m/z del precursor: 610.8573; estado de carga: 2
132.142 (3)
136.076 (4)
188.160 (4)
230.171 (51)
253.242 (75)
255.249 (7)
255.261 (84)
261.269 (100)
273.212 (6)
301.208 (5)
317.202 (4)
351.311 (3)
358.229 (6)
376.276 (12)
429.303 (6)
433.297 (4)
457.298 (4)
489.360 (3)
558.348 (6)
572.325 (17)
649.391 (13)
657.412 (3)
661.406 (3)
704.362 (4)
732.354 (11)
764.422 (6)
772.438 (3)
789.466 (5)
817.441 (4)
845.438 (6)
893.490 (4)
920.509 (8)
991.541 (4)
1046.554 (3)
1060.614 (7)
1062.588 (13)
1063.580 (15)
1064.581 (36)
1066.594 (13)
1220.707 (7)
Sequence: [TMT6plex]-AGVDC[Carbamidomethyl]IK[TMT6plex] - 0.99
PTMs: a TMT 6/10/11-plex tag on the N-terminus, carbamidomethylation on C5 and a TMT 6/10/11-plex tag on K7
Formula: C47[13C]8H95N11[15N]2O15S
Cleavages seen: 6 of 6
Protein match: NADH-ubiquinone oxidoreductase 75 kDa subunit, mitochondrial (MGAL_10B061494, A0A8B6H6W6)
Protein positions: 626-632
Order not fixed by the main ion series: none
Interpreted peaks: 230.171 intact tag, 273.212 a1, 301.208 b1, 358.229 b2, 376.276 y1, 429.303 a3, 457.298 b3, 489.360 y2, 572.325 b4, 649.391 y3, 704.362 a5, 732.354 b5, 764.422 y4, 817.441 a6, 845.438 b6, 920.509 y6, 1220.707 p

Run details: Biological source: Mytilus galloprovincialis. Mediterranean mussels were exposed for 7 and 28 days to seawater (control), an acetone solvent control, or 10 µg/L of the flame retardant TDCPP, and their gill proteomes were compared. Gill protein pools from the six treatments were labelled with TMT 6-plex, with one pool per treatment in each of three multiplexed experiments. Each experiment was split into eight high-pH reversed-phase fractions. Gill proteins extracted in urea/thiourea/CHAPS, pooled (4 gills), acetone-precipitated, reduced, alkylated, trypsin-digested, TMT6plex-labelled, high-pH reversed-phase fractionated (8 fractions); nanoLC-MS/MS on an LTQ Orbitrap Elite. Sample details: run type: fraction series; material: gills; mixed conditions: control, solvent control (acetone) and TDCPP 10 µg/L at 7 and 28 days; extract: high pH reversed-phase peptide fraction; fraction: fraction 4. Peptides were generated by digestion with trypsin. Acquisition instrument: LTQ Orbitrap Elite.